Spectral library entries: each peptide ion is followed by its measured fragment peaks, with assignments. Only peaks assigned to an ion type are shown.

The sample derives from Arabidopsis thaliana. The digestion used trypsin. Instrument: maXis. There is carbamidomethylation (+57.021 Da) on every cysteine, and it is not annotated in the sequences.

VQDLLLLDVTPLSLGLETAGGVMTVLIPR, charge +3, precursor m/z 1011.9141
1320.778 → 0.076 <b12>
1214.695 → 0.267 <y12>
1167.649 → 0.121 <y23-H2O++>
1113.644 → 0.254 <y11>
1110.642 → 0.646 <b10>
1092.638 → 0.127 <b10-H2O>
1053.593 → 0.095 <y21-H2O++>
1042.606 → 0.997 <y10>
1009.594 → 0.610 <b9>
985.587 → 0.399 <y9>
962.551 → 0.188 <y19++>
928.565 → 0.198 <y8>
910.525 → 0.338 <b8>
829.495 → 0.550 <y7>
795.497 → 0.608 <b7>
698.456 → 0.311 <y6>
682.413 → 0.443 <b6>
597.405 → 0.180 <y5>
569.328 → 0.262 <b5>
498.339 → 0.391 <y4>
456.245 → 0.100 <b4>
385.255 → 0.909 <y3>
272.172 → 1.000 <y2>
Estimated confidence: very high

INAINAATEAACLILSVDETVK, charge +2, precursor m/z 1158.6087
1904.962 → 0.299 <y18>
1719.894 → 0.425 <y16>
1707.911 → 0.149 <b17-H2O>
1648.842 → 0.329 <y15>
1547.803 → 0.404 <y14>
1539.800 → 0.164 <b15>
1426.726 → 0.217 <b14>
1418.754 → 0.686 <y13>
1347.721 → 0.562 <y12>
1313.647 → 0.271 <b13>
1276.677 → 0.452 <y11>
1150.100 → 0.426 <p-NH3++>
1040.546 → 0.469 <b11>
1004.567 → 0.280 <y9 isotope>
1003.557 → 0.240 <y9>
969.504 → 0.330 <b10>
952.492 → 0.170 <b10-NH3>
898.461 → 0.366 <b9>
890.489 → 0.810 <y8>
881.428 → 0.202 <b9-NH3>
777.398 → 1.000 <y7>
769.411 → 0.189 <b8>
690.367 → 0.548 <y6>
668.366 → 0.341 <b7>
651.343 → 0.183 <b7-NH3>
591.296 → 0.690 <y5>
347.227 → 0.229 <y3>
299.171 → 0.348 <b3>
Estimated confidence: very high

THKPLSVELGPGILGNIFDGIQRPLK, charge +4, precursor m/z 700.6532
1470.842 → 0.095 <y13>
1357.758 → 0.217 <y12>
1186.690 → 0.074 <y10>
1073.611 → 0.350 <y9>
1062.593 → 0.271 <b10>
1019.076 → 0.094 <y19++>
1005.570 → 0.181 <b9>
954.556 → 0.285 <y18++>
926.541 → 0.221 <y8>
898.014 → 1.000 <y17++>
892.488 → 0.274 <b8>
889.502 → 0.071 <y17-NH3++>
820.977 → 0.381 <y15++>
811.513 → 0.398 <y7>
792.465 → 0.167 <y14++>
763.444 → 0.105 <b7>
735.924 → 0.580 <y13++>
679.383 → 0.422 <y12++>
664.380 → 0.160 <b6>
641.409 → 0.097 <y5>
599.012 → 0.072 <y17+++>
531.800 → 0.125 <b10++>
503.289 → 0.126 <b9++>
446.748 → 0.187 <b8++>
Estimated confidence: very high